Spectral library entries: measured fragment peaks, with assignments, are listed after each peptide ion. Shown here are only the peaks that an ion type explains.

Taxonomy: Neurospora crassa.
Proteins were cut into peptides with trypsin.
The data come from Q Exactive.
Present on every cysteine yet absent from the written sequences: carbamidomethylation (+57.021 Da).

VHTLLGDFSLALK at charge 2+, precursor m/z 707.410
110.0720   663 imm. H
120.0810   803 imm. F
129.1030   310 y1-H2O
130.0870   168 y1-NH3
147.1130   262 y1
171.1130   61 internal LG
187.1450   65 internal TL-CO
201.1240   80 internal SL
209.1400   212 a2
215.1400   79 internal TL
237.1350   1000 b2
239.1140   155 internal HT
260.1970   138 y2
320.1720   149 b3-H2O
331.2340   125 y3
338.1820   232 b3
531.3530   61 y5
648.8710   68 y12-H2O(2+)
678.4230   68 y6
850.4690   105 y8
952.4960   63 b9-H2O
963.5560   72 y9
1076.6429   63 y10
1177.6851   92 y11
Assignment confidence: confident, 99%

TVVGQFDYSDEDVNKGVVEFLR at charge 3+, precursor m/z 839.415
101.0720   217 imm. Q
120.0810   121 imm. F
129.1030   147 internal VG-CO
136.0760   175 imm. Y
157.0980   60 internal VG
173.1290   1000 a2
175.1190   124 y1
186.0880   144 internal GQ
201.1240   536 b2
251.1030   58 internal YS
285.1560   114 internal VGQ
435.2720   94 y3
447.1350   52 internal SDED
564.3160   84 y4
663.3840   136 y5
762.4550   76 y6
803.9070   73 y14(2+)
819.4730   353 y7
885.4380   83 y15(2+)
942.9570   49 y16(2+)
947.5710   110 y8
1016.4930   49 y17(2+)
1061.6110   155 y9
1160.6851   88 y10
1275.7180   53 y11
1606.8040   50 y14
Assignment confidence: confident, 99%